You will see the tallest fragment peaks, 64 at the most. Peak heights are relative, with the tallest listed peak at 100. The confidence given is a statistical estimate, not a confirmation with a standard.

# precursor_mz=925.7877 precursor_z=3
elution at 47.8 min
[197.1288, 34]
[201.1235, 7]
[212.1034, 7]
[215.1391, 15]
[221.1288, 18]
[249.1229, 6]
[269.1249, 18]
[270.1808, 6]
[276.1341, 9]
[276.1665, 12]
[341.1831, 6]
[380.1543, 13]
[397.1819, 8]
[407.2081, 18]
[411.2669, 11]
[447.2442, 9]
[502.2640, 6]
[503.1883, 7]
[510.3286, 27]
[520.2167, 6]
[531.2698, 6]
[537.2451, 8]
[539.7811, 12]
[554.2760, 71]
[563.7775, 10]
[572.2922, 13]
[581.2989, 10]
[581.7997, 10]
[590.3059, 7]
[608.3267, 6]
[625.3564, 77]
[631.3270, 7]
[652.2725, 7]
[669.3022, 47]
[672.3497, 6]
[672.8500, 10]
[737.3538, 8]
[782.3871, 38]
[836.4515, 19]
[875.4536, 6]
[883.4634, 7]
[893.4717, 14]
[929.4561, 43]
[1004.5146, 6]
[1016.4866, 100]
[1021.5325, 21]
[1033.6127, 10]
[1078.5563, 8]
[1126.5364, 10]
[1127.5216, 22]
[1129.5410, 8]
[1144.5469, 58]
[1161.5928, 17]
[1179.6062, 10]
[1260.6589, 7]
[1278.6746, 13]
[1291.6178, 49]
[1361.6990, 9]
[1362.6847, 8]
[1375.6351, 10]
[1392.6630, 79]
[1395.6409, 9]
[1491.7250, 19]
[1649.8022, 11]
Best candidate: IM(+57.02)TLVDPNGQGTVTFQSFIDFMTR [35%]; else (+57.02)-IMTLVDPNGQGTVTFQSFIDFMTR [30%]; else IMTLVD(+57.02)PNGQGTVTFQSFIDFMTR [5%]; else anything else [30%]
Explained peaks (first sequence): {"y8": 1016.49, "y11": 1392.66, "y4": 554.28, "y9": 1144.55, "y10": 1291.62, "y5": 669.30, "y7": 929.46, "y6": 782.39, "internal-TL-H2O": 197.13, "y9-NH3": 1127.52, "y12": 1491.73, "internal-TF-CO": 221.13, "y4-NH3(2+)": 269.12, "y3": 407.21, "internal-TL": 215.14, "y2": 276.17, "y14": 1649.80, "y9-H2O(2+)": 563.78, "y11-NH3": 1375.64, "internal-FQ": 276.13, "y4-NH3": 537.25, "internal-PNGQ": 397.18, "internal-TV": 201.12, "internal-PN": 212.10, "y5-NH3": 652.27, "internal-TF": 249.12}

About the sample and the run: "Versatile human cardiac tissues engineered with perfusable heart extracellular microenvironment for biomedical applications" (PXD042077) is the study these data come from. Organism(s): Sus scrofa domesticus. The sample: material: decellularized heart extracellular matrix hydrogel. Proteins were subjected to digestion with trypsin. Run on Q Exactive HF, fragmented with HCD.